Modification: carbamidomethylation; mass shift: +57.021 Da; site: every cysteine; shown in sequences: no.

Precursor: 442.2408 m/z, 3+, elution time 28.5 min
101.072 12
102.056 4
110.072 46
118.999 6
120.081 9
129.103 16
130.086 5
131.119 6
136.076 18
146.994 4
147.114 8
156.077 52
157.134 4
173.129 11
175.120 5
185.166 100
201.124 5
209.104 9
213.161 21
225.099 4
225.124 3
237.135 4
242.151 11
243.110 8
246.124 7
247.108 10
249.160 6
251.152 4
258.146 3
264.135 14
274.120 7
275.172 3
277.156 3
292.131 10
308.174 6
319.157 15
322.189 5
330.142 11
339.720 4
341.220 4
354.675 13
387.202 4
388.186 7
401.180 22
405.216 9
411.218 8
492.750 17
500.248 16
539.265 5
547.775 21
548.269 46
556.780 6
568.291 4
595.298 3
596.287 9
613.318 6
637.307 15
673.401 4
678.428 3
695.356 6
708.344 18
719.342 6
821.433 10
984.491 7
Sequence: VIQYLAHVASSH - 0.99
Calculated mass: 1323.6935 Da
Share of listed intensity explained: 77%
Source protein: Myosin-10 (MYH10, P35580)
Measured neutral mass: 1323.701 Da
Stretches of unproven order: none
Fragment annotation:
ion	m/z
Q immonium	101.072
H immonium	110.072
Y immonium	136.076
y1	156.077
a2	185.166
internal AH	209.104
b2	213.161
y2-18	225.099
internal HV	237.135
internal IQ	242.151
y2	243.110
internal YL-28	249.160
internal VAS	258.146
internal QY-28	264.135
internal YL	277.156
internal QY	292.131
internal AHV	308.174
y6(2+)	319.157
internal LAH	322.189
y3	330.142
b3	341.220
y7(2+)	354.675
y4	401.180
internal IQY	405.216
y8(2+)	411.218
y9(2+)	492.750
y5	500.248
y10-18(2+)	547.775
y10-17(2+)	548.269
y10(2+)	556.780
y11(2+)	613.318
y6	637.307
y7	708.344
y8	821.433
y9	984.491

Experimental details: In terms of species, the sample is from Homo sapiens. Conditions of this sample: strain: HUVEC; material: endothelial cell lysate immunoprecipitate; treatment: VEGF; time: 30 min; extract: control IP (mouse IgG); method: nanoLC-MS/MS Q Exactive, label-free DDA. How were the ions fragmented? By HCD.